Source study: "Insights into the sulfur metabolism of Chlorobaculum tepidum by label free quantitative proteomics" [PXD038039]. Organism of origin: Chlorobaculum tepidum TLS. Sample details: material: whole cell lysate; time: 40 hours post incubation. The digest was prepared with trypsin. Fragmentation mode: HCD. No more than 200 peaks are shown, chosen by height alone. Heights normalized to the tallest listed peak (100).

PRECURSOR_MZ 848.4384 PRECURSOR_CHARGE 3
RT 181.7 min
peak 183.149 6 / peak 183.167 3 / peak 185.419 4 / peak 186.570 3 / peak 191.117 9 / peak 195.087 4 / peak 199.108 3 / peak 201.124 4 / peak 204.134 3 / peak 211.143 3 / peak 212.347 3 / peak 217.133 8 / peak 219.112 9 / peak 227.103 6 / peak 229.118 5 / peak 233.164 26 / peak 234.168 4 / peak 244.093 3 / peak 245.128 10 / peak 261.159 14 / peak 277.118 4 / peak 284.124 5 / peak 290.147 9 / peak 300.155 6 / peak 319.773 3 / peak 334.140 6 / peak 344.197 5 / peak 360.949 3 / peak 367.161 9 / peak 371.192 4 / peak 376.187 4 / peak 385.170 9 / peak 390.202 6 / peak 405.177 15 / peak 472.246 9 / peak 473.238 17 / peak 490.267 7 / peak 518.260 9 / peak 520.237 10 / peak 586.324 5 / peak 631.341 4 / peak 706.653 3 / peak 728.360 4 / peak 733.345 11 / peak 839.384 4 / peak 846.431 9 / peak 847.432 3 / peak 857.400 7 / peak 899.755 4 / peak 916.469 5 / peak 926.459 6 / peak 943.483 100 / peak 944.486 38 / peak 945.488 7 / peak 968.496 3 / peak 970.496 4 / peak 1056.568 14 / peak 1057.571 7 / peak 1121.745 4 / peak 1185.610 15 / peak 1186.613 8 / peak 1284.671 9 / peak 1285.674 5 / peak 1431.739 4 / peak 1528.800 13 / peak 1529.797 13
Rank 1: AFADILPEGTPFVELPLNVTEDR - firm, 99%
PTMs: none
Calculated monoisotopic mass: 2542.2955 Da
Mass error: -0.8 ppm
Protein: Magnesium-chelatase 67 kDa subunit (bchD, Q93SW0)
Organism: Chlorobaculum tepidum
Neutral mass: 2542.293 Da
Order taken from the database: A1-F2, P7-T10, N18-V19, T20-R23
Annotation: 520.237 is y4, 733.345 is y6, 846.431 is y7, 943.483 is y8, 472.246 is y8++, 1056.568 is y9, 1185.610 is y10, 1284.671 is y11, 1431.739 is y12, 1528.800 is y13, 219.112 is b2, 290.147 is b3, 405.177 is b4, 518.260 is b5, 631.341 is b6, 926.459 is y8-NH3, 191.117 is a2, 490.267 is a5, 183.149 is internal-LP-CO, 199.108 is internal-TP, 201.124 is internal-VT, 211.143 is internal-LP, 217.133 is internal-PF-CO, 227.103 is internal-PE, 229.118 is internal-DI, 245.128 is internal-PF, 284.124 is internal-PEG, 300.155 is internal-ADI, 334.140 is internal-FAD, 344.197 is internal-PFV, 376.187 is internal-FVE, 385.170 is internal-PEGT, 473.238 is internal-PFVE, 586.324 is internal-PFVEL, 847.432 is y7 M+1, 944.486 is y8 M+1, 945.488 is y8 M+2, 1057.571 is y9 M+1, 1186.613 is y10 M+1, 1285.674 is y11 M+1, 1529.797 is y13 M+1